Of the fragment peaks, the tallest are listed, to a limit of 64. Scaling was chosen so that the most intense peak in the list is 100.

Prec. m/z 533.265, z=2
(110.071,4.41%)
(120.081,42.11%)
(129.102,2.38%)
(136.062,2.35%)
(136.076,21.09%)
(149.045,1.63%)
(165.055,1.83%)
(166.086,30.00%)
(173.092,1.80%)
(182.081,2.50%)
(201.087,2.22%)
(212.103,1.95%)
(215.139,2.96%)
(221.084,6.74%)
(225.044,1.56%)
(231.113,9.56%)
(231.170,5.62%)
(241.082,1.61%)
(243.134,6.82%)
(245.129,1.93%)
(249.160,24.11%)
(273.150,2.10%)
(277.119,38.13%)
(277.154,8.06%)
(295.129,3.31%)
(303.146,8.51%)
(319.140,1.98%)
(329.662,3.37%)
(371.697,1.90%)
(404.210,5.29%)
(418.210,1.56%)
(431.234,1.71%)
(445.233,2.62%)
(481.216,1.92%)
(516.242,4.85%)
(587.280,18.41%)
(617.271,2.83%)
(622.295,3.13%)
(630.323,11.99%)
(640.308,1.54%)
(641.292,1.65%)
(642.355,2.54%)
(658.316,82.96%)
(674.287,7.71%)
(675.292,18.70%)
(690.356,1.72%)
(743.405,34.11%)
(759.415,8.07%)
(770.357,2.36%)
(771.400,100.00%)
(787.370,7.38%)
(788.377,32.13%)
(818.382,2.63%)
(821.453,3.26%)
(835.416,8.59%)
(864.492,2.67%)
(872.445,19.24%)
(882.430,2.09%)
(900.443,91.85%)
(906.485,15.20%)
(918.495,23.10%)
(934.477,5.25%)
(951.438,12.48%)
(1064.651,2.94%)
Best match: RETEAALEF [99%]
Molecular formula: C46H72N12O17; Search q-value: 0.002; Protein: Glucose-induced degradation protein 8 homolog (GID8, Q9NWU2); Residues: 116-124; Precursor neutral mass: 1064.515 Da
Assignments:
m/z 166.086: y1
m/z 295.129: y2
m/z 516.242: b4
m/z 587.280: b5
m/z 658.316: b6
m/z 329.662: b6²⁺
m/z 771.400: b7
m/z 900.443: b8
m/z 277.119: y2-H2O
m/z 640.308: b6-H2O
m/z 641.292: b6-NH3
m/z 882.430: b8-H2O
m/z 630.323: a6
m/z 743.405: a7
m/z 872.445: a8
m/z 173.092: int EA-CO
m/z 201.087: int EA
m/z 215.139: int LE-CO
m/z 243.134: int LE
m/z 120.081: immonium F

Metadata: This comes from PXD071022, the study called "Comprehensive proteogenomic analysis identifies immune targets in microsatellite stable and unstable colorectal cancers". The sample originates from Homo sapiens. Sample details: material: primary tumor tissue (sigmoid colon); clinical group: colon adenocarcinoma; extract: HLA class I peptides (W6/32 immunoprecipitation). Keep in mind that nobody digested this sample with a protease before measuring it. Tandem mass spectra were obtained on Orbitrap Ascend.